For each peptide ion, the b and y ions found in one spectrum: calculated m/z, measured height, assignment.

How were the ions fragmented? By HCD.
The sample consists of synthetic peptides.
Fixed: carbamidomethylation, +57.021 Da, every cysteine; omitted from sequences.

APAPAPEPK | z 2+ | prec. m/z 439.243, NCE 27
147.113	12	y(1)
169.097	58	b(2)
240.134	32	b(3)
244.166	21	y(2)
319.679	23	y(6)²⁺
355.198	7	y(7)²⁺
403.724	49	y(8)²⁺
470.261	16	y(4)
634.320	7	b(7)
638.351	100	y(6)
709.388	47	y(7)

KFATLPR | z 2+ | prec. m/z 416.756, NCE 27
175.119	2	y(1)
272.172	6	y(2)
276.171	5	b(2)
347.208	2	b(3)
352.708	1	y(6)²⁺
385.256	4	y(3)
486.303	18	y(4)
557.341	81	y(5)
561.340	1	b(5)
704.409	100	y(6)

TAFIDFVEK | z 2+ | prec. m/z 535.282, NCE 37
147.113	45	y(1)
173.092	100	b(2)
276.155	56	y(2)
320.160	14	b(3)
375.224	41	y(3)
522.292	50	y(4)
637.319	98	y(5)
750.403	64	y(6)
897.472	59	y(7)
968.509	4	y(8)

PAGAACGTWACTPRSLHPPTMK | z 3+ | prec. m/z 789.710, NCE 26
147.113	17	y(1)
169.097	41	b(2)
226.119	52	b(3)
297.156	51	b(4)
368.193	37	b(5)
476.254	31	y(4)
573.307	100	y(5)
748.379	17	y(13)²⁺
841.419	27	y(14)²⁺
897.912	24	b(17)²⁺
920.453	82	y(16)²⁺
1000.469	76	y(17)²⁺
1035.987	61	y(18)²⁺
1071.506	40	y(19)²⁺
1100.016	86	y(20)²⁺
1135.535	58	y(21)²⁺

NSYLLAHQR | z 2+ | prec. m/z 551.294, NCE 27
175.119	8	y(1)
202.082	27	b(2)
303.178	17	y(2)
312.682	5	y(5)²⁺
365.146	62	b(3)
369.224	13	y(6)²⁺
440.236	36	y(3)
450.756	45	y(7)²⁺
478.230	24	b(4)
494.272	32	y(8)²⁺
511.274	78	y(4)
591.314	5	b(5)
624.358	100	y(5)
662.351	3	b(6)
737.442	80	y(6)
799.410	5	b(7)
900.505	40	y(7)
927.468	4	b(8)
987.537	2	y(8)

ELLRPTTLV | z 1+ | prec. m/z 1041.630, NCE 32
231.170	2	y(2)
243.134	17	b(2)
332.218	3	y(3)
356.218	5	b(3)
512.319	100	b(4)
530.318	50	y(5)
686.420	9	y(6)
710.420	4	b(6)
799.504	6	y(7)
811.467	8	b(7)
912.588	42	y(8)
924.551	28	b(8)

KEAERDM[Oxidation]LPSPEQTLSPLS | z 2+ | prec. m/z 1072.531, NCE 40
219.134	38	y(2)
258.145	8	b(2)
316.187	100	y(3)
329.182	9	b(3)
403.219	28	y(4)
543.766	10	b(9)²⁺
587.282	23	b(10)²⁺
614.326	21	b(5)
635.808	7	b(11)²⁺
700.330	18	b(12)²⁺
729.353	55	b(6)
764.359	10	b(13)²⁺
876.388	22	b(7)
989.472	32	b(8)
1173.557	20	b(10)

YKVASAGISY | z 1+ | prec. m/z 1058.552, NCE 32
269.113	26	y(2)
292.166	61	b(2)
391.234	52	b(3)
462.271	43	b(4)
510.256	4	y(5)
549.303	33	b(5)
597.288	11	y(6)
620.340	51	b(6)
668.325	10	y(7)
677.362	54	b(7)
767.393	5	y(8)
790.446	100	b(8)
877.478	38	b(9)
895.488	12	y(9)

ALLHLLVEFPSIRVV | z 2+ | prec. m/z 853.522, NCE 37
185.128	15	b(2)
298.213	5	b(3)
373.256	4	y(3)
435.271	62	b(4)
548.355	38	b(5)
573.372	3	y(5)
661.440	14	b(6)
670.425	32	y(6)
704.919	5	y(12)²⁺
760.508	5	b(7)
817.493	43	y(7)
889.551	3	b(8)
946.536	45	y(8)
1045.604	60	y(9)
1158.688	100	y(10)
1271.772	56	y(11)
1408.831	10	y(12)
1521.915	3	y(13)

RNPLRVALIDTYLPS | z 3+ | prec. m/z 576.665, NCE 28
106.050	2	y(1)
203.103	66	y(2)
271.151	1	b(2)
316.187	3	y(3)
460.793	1	b(8)²⁺
517.335	1	b(9)²⁺
574.849	12	b(10)²⁺
625.372	10	b(11)²⁺
706.904	42	b(12)²⁺
763.446	100	b(13)²⁺

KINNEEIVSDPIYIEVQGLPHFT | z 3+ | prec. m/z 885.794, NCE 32
120.066	1	y(1)
242.186	1	b(2)
267.134	3	y(2)
300.161	1	b(5)²⁺
356.229	2	b(3)
364.682	1	b(6)²⁺
400.208	2	y(7)²⁺
404.193	16	y(3)
421.224	3	b(7)²⁺
449.743	1	y(8)²⁺
470.272	1	b(4)
470.759	8	b(8)²⁺
501.246	100	y(4)
514.275	2	b(9)²⁺
571.788	5	b(10)²⁺
599.315	4	b(5)
614.330	9	y(5)
620.314	35	b(11)²⁺
652.338	1	y(11)²⁺
671.351	25	y(6)
676.856	7	b(12)²⁺
728.357	11	b(6)
757.406	1	y(13)²⁺
758.388	10	b(13)²⁺
799.410	7	y(7)
814.920	2	y(14)²⁺
814.930	2	b(14)²⁺
841.441	24	b(7)
879.451	3	b(15)²⁺
898.478	13	y(8)
940.510	14	b(8)
1021.526	4	b(18)²⁺
1027.521	17	y(9)
1027.542	17	b(9)
1140.605	8	y(10)
1142.569	30	b(10)
1239.622	1	b(11)
1303.668	6	y(11)
1352.706	11	b(12)
1515.769	1	b(13)